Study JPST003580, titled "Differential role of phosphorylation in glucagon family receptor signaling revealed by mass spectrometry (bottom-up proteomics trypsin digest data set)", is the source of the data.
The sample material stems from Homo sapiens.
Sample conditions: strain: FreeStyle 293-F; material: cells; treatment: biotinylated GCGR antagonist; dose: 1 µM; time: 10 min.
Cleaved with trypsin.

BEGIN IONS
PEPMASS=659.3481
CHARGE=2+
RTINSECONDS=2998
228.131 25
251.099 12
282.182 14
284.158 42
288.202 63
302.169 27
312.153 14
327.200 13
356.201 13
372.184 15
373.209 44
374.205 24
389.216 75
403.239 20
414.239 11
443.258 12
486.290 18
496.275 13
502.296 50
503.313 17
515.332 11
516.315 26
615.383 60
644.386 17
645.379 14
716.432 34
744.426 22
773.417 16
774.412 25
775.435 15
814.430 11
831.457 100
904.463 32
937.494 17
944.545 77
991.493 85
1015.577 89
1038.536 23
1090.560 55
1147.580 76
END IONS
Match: [Carbamidomethyl]-LGVSC[Carbamidomethyl]EVIDLR
Confidence: very likely, 85%
Alternative assignments: something else - long shot, 15%
Mods: carbamidomethylation on the N-terminus and carbamidomethylation on C5; Mass error: +4.4 ppm; Matched intensity: 35%; Cleavages seen: 8 of 10; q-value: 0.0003; Protein: 2-oxoisovalerate dehydrogenase subunit beta, mitochondrial (BCKDHB, P21953); Location: 295-305; Organism: Homo sapiens
Interpreted peaks: 288.202: y(2), 516.315: y(4), 615.383: y(5), 744.426: y(6), 904.463: y(7), 991.493: y(8), 1090.560: y(9), 1147.580: y(10), 228.131: b(2), 327.200: b(3), 414.239: b(4)